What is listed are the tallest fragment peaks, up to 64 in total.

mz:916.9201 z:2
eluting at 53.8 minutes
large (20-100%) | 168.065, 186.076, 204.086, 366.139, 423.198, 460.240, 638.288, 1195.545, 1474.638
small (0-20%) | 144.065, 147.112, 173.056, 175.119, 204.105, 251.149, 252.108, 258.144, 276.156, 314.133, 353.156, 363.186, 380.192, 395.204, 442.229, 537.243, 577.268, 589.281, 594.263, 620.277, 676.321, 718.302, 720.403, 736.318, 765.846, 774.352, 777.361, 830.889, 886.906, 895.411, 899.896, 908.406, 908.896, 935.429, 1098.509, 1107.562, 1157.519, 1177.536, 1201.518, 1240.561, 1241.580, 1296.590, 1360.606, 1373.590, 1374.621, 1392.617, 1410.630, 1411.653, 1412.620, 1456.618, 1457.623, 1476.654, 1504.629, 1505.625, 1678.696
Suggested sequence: [Carbamyl]-ELHNTPYGTTSEPSEK (0.90)
Modifications: carbamylation on the N-terminus
Formula: C77H117N21O31
Calculated monoisotopic mass: 1831.8224 Da
Mass error: +1.8 ppm
Share of listed intensity explained: 39%
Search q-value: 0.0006
Protein: BTB/POZ domain-containing protein KCTD5 (Kctd5, B5DEL1)
Position in protein: 208-223
Protein's organism: Rattus norvegicus
Assigned peaks:
* 1195.55 = y11
* 460.24 = y4
* 638.29 = b5
* 423.20 = b3
* 537.24 = b4
* 1410.63 = y13
* 908.41 = precursor-NH3++
* 1296.59 = y12
* 935.43 = y9
* 774.35 = y14++
* 1373.59 = b12
* 1157.52 = b10
* 830.89 = y15++
* 777.36 = y7
* 353.16 = internal HNT
* 276.16 = y2
* 442.23 = y4-H2O
* 363.19 = y3
* 676.32 = y6
* 258.14 = a2
* 314.13 = internal SEP
* 589.28 = y5
* 1392.62 = y13-H2O
* 395.20 = a3
* 620.28 = b5-H2O
* 173.06 = b1
* 1177.54 = y11-H2O
* 765.85 = y14-NH3++
* 147.11 = y1

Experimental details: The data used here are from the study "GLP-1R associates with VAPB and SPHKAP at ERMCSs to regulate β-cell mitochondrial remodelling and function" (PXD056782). Source organism: Rattus norvegicus. Digestion protease: trypsin. These are HCD spectra acquired on Q Exactive.